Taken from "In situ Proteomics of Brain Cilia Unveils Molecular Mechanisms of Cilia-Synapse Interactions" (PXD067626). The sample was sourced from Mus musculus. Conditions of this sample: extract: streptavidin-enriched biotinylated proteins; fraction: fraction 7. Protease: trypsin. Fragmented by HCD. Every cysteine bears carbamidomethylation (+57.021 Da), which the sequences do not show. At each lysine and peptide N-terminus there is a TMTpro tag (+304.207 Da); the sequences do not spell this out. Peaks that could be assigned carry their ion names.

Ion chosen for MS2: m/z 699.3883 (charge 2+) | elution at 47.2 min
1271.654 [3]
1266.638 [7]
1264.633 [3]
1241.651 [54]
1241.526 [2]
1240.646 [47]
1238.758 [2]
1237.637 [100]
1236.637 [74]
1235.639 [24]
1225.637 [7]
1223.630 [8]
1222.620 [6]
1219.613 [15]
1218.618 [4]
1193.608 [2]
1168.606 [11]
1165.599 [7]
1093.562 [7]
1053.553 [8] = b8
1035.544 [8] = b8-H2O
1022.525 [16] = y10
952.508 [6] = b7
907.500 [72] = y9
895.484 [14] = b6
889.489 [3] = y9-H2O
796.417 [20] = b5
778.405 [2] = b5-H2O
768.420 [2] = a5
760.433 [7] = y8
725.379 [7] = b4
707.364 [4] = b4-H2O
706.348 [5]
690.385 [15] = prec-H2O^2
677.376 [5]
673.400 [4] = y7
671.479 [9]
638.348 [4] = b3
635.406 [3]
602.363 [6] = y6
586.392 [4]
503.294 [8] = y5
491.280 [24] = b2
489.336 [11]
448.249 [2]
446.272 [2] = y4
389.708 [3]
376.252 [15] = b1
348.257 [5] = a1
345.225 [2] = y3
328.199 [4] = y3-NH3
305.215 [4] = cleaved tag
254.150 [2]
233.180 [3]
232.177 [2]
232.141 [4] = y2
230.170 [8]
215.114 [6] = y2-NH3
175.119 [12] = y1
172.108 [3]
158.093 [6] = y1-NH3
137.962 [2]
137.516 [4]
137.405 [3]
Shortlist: {"ADFSAVGTIGR": "very high, 99%"}
Modifications: only the fixed ones | Intensity explained: 39% | Backbone bonds with an ion: 10 of 10 | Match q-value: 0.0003 | Protein: PH domain leucine-rich repeat-containing protein phosphatase 1 (Phlpp1, Q8CHE4) | Species: Mus musculus